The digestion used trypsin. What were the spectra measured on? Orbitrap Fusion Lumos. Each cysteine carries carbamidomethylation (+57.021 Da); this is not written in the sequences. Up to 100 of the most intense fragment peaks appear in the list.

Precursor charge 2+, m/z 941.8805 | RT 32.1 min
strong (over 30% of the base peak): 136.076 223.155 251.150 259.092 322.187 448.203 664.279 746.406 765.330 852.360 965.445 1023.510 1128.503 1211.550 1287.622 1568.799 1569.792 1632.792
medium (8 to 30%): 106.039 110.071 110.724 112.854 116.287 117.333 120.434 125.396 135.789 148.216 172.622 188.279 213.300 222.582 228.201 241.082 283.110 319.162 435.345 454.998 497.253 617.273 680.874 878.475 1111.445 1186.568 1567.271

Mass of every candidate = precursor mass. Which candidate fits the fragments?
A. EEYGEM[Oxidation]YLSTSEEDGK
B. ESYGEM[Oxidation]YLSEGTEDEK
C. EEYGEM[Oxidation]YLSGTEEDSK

Best fit: A
b and y ions matched: 8 for A, 0 for B and 5 for C.

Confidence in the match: 99%
Fragment matches:
852.360 → y8+
136.076 → imm(Y)
664.279 → y6+
259.092 → b2+
965.445 → y9+
1128.503 → y10+
448.203 → y4+
765.330 → y7+
1211.550 → y11-CH4SO+
319.162 → y3+
241.082 → b2-H2O+
Probably mixed in: HIM[Oxidation]VVTYYNPSSGTGIK (2+, m/z 941.97): b2+ 251.150, b4+ 497.253, y8+ 746.406, y10+ 1023.510, y11+ 1186.568, y12+ 1287.622, y15+ 1632.792